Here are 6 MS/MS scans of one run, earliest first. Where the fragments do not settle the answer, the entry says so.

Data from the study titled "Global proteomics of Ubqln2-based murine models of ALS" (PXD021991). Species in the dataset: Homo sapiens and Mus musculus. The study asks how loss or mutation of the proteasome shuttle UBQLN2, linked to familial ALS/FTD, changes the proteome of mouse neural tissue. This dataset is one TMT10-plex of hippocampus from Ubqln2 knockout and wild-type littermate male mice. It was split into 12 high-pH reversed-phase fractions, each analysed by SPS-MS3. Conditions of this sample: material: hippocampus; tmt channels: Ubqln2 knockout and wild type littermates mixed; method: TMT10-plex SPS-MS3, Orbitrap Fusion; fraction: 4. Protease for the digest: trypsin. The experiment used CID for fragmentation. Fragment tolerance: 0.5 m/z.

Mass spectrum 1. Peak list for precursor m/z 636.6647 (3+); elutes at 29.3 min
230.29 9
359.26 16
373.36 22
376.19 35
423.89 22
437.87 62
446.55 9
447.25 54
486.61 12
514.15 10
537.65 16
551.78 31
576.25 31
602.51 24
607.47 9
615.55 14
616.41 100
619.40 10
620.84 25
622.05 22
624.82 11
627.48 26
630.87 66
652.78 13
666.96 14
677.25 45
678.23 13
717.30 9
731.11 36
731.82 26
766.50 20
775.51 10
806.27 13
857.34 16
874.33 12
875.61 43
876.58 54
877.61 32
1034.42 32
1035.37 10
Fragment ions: y1 +K(+229.16) (376.19), y2 +A (447.25), y3 +E (576.25), y4 +T (677.25), y5 +E (806.27), y7 +PM (1034.42), y11²⁺ (775.51), b4²⁺ (373.36), b5 +E (874.33), b5²⁺ (437.87), b6²⁺ +P (486.61), b7²⁺ +M (551.78), b8²⁺ +E (616.41), b9²⁺ +T (666.96), b10²⁺ +E (731.11), b5-NH3 (857.34), a4 (717.30), b1 or y1-NH3 (359.26), y11-H2O²⁺ or b11²⁺ (766.50), prec-H2O³⁺ (630.87), y4 isotope (678.23), y7 isotope (1035.37)
Best candidate: (+229.16)-ERTEEPMETEAK(+229.16)
Posterior probability: 0.99
Explained intensity: 64%

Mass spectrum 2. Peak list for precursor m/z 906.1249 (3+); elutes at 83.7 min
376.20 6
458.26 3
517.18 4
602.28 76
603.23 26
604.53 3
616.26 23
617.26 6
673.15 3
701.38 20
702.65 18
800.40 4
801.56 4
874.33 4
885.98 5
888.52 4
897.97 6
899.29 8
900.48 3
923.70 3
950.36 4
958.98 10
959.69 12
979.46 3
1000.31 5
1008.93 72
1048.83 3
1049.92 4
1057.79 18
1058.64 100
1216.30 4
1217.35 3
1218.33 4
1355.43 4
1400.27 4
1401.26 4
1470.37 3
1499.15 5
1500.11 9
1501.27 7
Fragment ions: y1 +K(+229.16) (376.20), y3 +PE (602.28), y4 +V (701.38), y5 +V (800.40), b3 +(+229.16)-SEA (517.18), b4 +V (616.26), b5 +G (673.15), b7 +PE (899.29), b18²⁺ (958.98), b19²⁺ +V (1008.93), b20²⁺ +V (1057.79), b20-H2O²⁺ (1048.83), y3 isotope (603.23), b4 isotope (617.26), b7 isotope (900.48)
Best candidate: (+229.16)-SEAVGPEPGSSGEETSDAVVPEK(+229.16)
Posterior probability: 0.90
Explained intensity: 56%

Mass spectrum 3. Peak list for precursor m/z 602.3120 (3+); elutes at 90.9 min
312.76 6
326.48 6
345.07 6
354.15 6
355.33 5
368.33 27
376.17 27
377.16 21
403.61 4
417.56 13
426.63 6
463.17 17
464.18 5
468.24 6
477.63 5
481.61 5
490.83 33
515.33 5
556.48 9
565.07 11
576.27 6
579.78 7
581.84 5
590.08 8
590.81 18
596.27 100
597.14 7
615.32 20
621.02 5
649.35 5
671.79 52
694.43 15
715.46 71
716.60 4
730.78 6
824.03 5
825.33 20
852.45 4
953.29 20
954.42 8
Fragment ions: y5 (565.07), y6 +E (694.43), y7 +M (825.33), y8 +Q (953.29), b3 +(+229.16)-DLG (515.33), b6 +HTV (852.45), b6²⁺ (426.63), b7²⁺ +Q (490.83), b8²⁺ +M (556.48), b9²⁺ +E (621.02), b10²⁺ +G (649.35), b5-H2O²⁺ (368.33), prec-H2O³⁺ (596.27), y8 isotope (954.42)
Best candidate: (+229.16)-DLGHTVQMEGYLGR
Posterior probability: 0.99
Explained intensity: 44%

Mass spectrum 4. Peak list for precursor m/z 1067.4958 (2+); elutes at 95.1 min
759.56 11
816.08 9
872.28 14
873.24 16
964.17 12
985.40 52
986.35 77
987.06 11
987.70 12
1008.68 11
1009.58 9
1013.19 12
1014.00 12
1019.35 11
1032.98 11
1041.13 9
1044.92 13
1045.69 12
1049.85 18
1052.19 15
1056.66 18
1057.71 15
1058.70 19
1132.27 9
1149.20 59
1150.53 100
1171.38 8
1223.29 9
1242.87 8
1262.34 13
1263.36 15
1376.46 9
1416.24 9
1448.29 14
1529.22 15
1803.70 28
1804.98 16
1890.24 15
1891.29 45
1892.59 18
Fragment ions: y8 (964.17), y10 +AN (1149.20), y11 +I (1262.34), b6 (872.28), b7 +I (985.40), y10-NH3 (1132.27)
Best candidate: (+229.16)-QNSEALIANDELDC(+57.02)SPE
Posterior probability: 0.90
Explained intensity: 20%

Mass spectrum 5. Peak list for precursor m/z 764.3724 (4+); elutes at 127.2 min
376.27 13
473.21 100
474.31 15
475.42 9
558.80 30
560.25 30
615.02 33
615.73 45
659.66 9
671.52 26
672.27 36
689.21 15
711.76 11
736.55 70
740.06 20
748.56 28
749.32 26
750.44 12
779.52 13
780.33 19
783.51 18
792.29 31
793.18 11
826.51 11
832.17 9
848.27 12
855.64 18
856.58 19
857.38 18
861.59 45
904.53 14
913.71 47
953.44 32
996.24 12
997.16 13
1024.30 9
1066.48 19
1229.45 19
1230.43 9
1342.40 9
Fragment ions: y1 +K(+229.16) (376.27), y2 +P (473.21), y3 +S (560.25), y4 +E (689.21), y12²⁺ (748.56), y13²⁺ +S (792.29), y14²⁺ +E (856.58), y15²⁺ +I (913.71), b4 (672.27), b8²⁺ (558.80), b9 +I (1229.45), b12²⁺ +IES (780.33), b15²⁺ +C(+57.02)DA (953.44), b16²⁺ +S (996.24), y15-H2O²⁺ (904.53), b18-H2O²⁺ (1066.48), y14-NH3²⁺ or y14-H2O²⁺ (848.27), y2 isotope (474.31), b9 isotope (1230.43)
Best candidate: (+229.16)-EAELDSELIIESC(+57.02)DASSASEESPK(+229.16)
Posterior probability: 0.90
Explained intensity: 53%

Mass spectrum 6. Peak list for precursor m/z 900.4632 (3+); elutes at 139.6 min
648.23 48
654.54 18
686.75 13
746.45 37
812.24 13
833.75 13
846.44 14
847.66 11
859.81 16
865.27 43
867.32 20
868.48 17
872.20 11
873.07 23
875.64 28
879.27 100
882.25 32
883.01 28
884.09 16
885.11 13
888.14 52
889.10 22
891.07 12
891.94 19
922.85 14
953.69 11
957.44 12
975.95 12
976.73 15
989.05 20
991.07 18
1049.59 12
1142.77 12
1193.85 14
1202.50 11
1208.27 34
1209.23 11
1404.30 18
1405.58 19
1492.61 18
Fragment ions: y10²⁺ (648.23), y12²⁺ +PV (746.45), b6 (879.27), b9 +DDV (1208.27), b11 +PV (1404.30), b17²⁺ (989.05), b9 isotope (1209.23)
Best candidate: (+229.16)-YSAAQEDDVPVPGM(+15.99)AISFEAK(+229.16)
Posterior probability: 0.60